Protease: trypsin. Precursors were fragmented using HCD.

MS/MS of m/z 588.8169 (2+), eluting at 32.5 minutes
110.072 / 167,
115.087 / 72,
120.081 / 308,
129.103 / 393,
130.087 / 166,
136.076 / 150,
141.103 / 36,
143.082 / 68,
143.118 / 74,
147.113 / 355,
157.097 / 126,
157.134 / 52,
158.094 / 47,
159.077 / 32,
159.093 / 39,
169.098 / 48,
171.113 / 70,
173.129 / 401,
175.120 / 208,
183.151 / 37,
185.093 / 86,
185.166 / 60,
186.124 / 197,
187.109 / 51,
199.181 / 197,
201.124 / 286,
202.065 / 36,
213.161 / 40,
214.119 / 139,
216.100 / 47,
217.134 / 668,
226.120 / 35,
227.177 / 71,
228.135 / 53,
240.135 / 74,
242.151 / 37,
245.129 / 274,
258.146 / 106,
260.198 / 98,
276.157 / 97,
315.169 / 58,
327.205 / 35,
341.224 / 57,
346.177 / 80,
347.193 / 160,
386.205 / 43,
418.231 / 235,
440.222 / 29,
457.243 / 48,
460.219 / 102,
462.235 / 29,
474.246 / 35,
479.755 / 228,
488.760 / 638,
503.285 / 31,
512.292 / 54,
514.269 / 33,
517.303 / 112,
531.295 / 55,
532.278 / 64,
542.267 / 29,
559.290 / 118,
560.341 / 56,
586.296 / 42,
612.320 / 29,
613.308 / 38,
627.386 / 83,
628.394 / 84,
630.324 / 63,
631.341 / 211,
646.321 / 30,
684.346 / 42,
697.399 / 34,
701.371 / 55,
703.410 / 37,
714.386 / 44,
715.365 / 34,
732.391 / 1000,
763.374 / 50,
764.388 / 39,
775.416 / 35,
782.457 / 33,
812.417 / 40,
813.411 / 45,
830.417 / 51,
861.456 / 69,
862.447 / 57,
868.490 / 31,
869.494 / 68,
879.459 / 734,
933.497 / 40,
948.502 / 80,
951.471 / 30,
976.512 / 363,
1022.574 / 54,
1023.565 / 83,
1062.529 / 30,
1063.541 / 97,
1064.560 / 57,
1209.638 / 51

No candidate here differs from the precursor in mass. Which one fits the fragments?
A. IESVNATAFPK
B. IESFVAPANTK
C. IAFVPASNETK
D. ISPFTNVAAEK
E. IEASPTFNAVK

The answer is ISPFTNVAAEK, option D.

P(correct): 99%
Peak labels: int(AA-CO) at 115.087, Imm-F at 120.081, y1-H2O at 129.103, y1-NH3 at 130.087, int(AA) at 143.082, int(VA-CO) at 143.118, y1 at 147.113, int(SP-CO) at 157.097, int(VA) at 171.113, a2 at 173.129, int(SP) at 185.093, int(NV-CO) at 186.124, b2 at 201.124, int(NV) at 214.119, int(TN) at 216.100, int(PF-CO) at 217.134, int(VAA) at 242.151, int(PF) at 245.129, y2-H2O at 258.146, y2 at 276.157, int(TNV) at 315.169, int(PFT) at 346.177, y3 at 347.193, int(TNVA) at 386.205, y4 at 418.231, int(PFTN) at 460.219, int(FTNV) at 462.235, y9-H2O^2 at 479.755, y9^2 at 488.760, y5 at 517.303, y10^2 at 532.278, int(PFTNV) at 559.290, int(PFTNVA) at 630.324, y6 at 631.341, y7-H2O at 714.386, y7-NH3 at 715.365, y7 at 732.391, b8-NH3 at 813.411, y8-H2O at 861.456, y8 at 879.459, y9 at 976.512, y10 at 1063.541